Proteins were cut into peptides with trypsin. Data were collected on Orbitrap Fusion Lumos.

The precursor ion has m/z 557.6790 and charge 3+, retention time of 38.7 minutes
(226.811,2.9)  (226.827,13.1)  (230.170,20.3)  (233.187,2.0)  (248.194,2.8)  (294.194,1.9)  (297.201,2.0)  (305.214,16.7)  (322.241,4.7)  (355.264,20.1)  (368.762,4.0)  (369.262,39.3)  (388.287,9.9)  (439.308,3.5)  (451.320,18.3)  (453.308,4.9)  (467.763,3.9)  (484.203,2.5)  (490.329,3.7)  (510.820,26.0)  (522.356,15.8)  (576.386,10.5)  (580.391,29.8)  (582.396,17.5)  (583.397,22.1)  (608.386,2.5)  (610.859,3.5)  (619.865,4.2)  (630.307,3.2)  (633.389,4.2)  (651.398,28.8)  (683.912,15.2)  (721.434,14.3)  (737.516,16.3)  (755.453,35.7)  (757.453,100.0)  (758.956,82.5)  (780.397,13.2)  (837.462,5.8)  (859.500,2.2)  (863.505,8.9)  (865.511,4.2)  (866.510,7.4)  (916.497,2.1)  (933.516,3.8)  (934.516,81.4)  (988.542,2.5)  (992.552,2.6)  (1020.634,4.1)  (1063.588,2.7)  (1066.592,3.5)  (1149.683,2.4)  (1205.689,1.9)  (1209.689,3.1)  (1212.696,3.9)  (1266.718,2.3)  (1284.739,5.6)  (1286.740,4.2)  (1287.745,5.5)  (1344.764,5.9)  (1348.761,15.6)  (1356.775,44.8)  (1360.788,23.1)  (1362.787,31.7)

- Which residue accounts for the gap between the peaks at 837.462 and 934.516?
  Spacing 97.054 -> proline (P), residue mass 97.053.

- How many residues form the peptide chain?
  Peptide length = 7 residues.

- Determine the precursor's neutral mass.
  The neutral mass is 1670.015 Da, from (m/z − 1.00728) × 3.

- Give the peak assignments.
  y1 +K[TMTpro] (451.320) | y2 +A (522.356) | y3 +E (651.398) | y5 +AD (837.462) | y6 +P (934.516) | y6^2+ (467.763) | b1 +[TMTpro]-K[TMTpro] (737.516) | b1^2+ (369.262) | b3^2+ +PA (453.308) | b4 +D (1020.634) | b4^2+ (510.820) | b5 +E (1149.683) | b6^2+ +A (610.859) | y3-H2O (633.389) | y6-H2O (916.497) | int PADEA (484.203) | tag ion (305.214)

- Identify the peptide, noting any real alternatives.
  - [TMTpro]-K[TMTpro]PADEAK[TMTpro] [confident]

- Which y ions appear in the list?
  y1, y2, y3, y5 and y6.

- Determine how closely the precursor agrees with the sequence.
  Calculation gives m/z 557.6801, hence an error of -2.0 ppm.

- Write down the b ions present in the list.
  b1, b3, b4, b5 and b6.